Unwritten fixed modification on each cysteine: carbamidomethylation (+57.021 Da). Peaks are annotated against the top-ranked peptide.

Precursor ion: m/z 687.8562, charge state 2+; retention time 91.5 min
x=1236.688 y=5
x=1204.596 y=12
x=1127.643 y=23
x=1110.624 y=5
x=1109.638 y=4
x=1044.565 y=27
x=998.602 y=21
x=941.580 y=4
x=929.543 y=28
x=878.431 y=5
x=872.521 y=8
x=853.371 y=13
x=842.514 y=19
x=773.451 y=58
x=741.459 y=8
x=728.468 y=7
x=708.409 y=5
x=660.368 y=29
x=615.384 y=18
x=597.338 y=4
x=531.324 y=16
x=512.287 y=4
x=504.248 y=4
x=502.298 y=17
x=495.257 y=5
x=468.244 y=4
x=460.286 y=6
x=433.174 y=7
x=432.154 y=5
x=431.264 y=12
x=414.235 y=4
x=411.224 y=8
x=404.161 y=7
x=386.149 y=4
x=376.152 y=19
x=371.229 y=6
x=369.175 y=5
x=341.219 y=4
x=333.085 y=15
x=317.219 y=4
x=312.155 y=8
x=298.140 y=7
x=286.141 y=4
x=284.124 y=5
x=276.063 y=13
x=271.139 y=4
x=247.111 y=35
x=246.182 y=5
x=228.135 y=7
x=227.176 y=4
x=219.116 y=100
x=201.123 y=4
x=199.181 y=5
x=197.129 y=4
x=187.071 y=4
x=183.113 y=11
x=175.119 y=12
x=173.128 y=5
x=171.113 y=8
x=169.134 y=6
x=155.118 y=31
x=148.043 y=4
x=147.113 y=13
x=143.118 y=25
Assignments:
773.451  y7
660.368  y6
929.543  y9
1044.565  y10
143.118  a2
531.324  y5
333.085  int(CDG)
1204.596  y11
175.119  y1
171.113  b2
872.521  y8
460.286  y4
432.154  int(CDGV)
Best hit: GLCDGVIEATLAR
Confidence: 99%
Alternatives: -
PTMs: only the fixed ones
Bond coverage: 9 of 12
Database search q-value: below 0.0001
From protein: Purine nucleoside phosphorylase (Rmet_1354, Q1LNN9)
Species: Cupriavidus metallidurans
Order taken from the database: G1-L2, T10-A12
Probable second peptide in the scan: M(ox)VEGVNILANAVK, 2+, precursor 687.38. Ions: y1 147.113, y2 246.182, b2 247.111, y3 317.219, b3 376.152, y4 431.264, b4 433.174, y5 502.298, y6 615.384, y7 728.468, y8 842.514, y9 941.580, y10 998.602, y11 1127.643

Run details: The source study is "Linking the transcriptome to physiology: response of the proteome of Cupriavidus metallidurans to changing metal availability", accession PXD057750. Sample source (organism): Cupriavidus metallidurans CH34. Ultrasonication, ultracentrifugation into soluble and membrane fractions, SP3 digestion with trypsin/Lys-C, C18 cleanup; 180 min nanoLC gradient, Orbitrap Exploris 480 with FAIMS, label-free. The protease here was trypsin. Instrument: Orbitrap Exploris 480 (fragmentation by HCD).